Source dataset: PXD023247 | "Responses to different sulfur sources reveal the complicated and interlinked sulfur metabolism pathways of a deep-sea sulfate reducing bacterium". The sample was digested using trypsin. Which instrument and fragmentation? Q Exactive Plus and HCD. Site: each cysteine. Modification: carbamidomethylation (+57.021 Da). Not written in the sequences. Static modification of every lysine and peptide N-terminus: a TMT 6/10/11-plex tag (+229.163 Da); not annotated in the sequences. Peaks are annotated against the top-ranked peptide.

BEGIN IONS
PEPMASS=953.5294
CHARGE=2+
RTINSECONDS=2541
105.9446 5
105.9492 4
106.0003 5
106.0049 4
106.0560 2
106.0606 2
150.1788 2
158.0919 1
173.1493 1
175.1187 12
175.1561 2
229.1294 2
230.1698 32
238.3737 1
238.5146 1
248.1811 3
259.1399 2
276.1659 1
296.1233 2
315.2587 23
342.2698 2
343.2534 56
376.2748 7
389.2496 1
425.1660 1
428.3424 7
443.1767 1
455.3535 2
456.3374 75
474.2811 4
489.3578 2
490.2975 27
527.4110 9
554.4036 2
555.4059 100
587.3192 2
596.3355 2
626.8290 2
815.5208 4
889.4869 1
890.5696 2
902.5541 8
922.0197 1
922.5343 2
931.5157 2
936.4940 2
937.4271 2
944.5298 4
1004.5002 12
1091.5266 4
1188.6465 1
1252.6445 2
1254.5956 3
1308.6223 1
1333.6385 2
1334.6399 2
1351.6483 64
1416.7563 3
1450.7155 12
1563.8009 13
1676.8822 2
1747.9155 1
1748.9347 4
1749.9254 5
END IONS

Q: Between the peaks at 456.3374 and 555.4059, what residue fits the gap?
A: The residue matching the gap of 99.0685 is valine (V), residue mass 99.0684.

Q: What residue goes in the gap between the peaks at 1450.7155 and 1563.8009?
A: Here the gap is 113.0854, a match for leucine or isoleucine (L/I) with its residue mass of 113.0841.

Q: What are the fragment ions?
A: 158.0919: y1-NH3 | 175.1187: y1 | 230.1698: tag ion | 259.1399: y2-NH3 | 276.1659: y2 | 315.2587: a1 | 343.2534: b1 | 389.2496: y3 | 428.3424: a2 | 456.3374: b2 | 490.2975: y4 | 527.4110: a3 | 555.4059: b3 | 587.3192: y5-H2O | 815.5208: b5 | 902.5541: b6 | 944.5298: parent-H2O++ | 1004.5002: y10 | 1091.5266: y11 | 1254.5956: y12 | 1333.6385: y13-H2O | 1334.6399: y13-H2O 13C | 1351.6483: y13 | 1416.7563: b12 | 1450.7155: y14 | 1563.8009: y15

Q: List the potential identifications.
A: IIVPYSPGGTSDTLTR (prob. 99%)

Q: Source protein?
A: Tripartite tricarboxylate transporter substrate binding protein (DQK91_20505, A0A6P1ZAL9), residues 36 to 51.

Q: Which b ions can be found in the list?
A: b1, b2, b3, b5, b6 and b12.

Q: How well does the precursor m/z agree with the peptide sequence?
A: Error in ppm: +1.7 (calculated m/z 953.5278).

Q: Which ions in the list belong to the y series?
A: y1, y2, y3, y4, y10, y11, y12, y13, y14 and y15.